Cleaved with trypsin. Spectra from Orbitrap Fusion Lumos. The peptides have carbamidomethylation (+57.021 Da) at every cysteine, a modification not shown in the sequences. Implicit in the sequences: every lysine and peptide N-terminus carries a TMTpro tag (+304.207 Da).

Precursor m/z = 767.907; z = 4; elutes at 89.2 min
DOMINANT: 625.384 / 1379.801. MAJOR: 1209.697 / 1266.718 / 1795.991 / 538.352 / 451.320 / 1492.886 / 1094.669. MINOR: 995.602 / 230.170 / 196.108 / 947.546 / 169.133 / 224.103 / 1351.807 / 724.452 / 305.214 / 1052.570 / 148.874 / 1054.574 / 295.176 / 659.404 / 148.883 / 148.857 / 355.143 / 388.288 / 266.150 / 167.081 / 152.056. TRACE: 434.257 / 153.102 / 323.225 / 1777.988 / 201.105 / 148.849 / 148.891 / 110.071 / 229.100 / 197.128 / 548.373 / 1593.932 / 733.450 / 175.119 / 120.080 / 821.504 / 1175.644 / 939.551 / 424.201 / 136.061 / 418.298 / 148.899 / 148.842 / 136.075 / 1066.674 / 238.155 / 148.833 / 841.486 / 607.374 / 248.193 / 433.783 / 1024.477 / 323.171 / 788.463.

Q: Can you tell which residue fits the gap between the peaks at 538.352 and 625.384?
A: They sit 87.032 apart, and that matches serine (S) (residue mass 87.032).

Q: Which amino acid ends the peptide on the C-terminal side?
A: K (lysine).

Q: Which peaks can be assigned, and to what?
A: PV-28 internal at 169.133, PV internal at 197.128, PM-28 internal at 201.105, PM internal at 229.100, whole tag at 305.214, b2^2+ at 433.783, b1 at 434.257, y1 at 451.320, y2 at 538.352, y3-18 at 607.374, y3 at 625.384, y4 at 724.452, b9-18^2+ at 788.463, y5 at 821.504, y7-98 at 947.546, b3 at 995.602, a4 at 1066.674, b4 at 1094.669, y9-98 at 1175.644, b5 at 1209.697, b6 at 1266.718, a7 at 1351.807, b7 at 1379.801, b8 at 1492.886, b9 at 1593.932, b11-18 at 1777.988, b11 at 1795.991

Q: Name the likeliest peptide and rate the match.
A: EKEVDGLLTSDPMGS[Phospho]PVSSK
Probability: 0.99

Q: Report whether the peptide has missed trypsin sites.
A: Count: 1. Location: after K2.

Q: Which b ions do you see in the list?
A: b1, b2, b3, b4, b5, b6, b7, b8, b9 and b11.

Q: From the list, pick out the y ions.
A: y1, y2, y3, y4 and y5.

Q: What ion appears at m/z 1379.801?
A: The ion observed at m/z 1379.801 is b7. It represents the first 7 residues (EKEVDGL), charge 1+.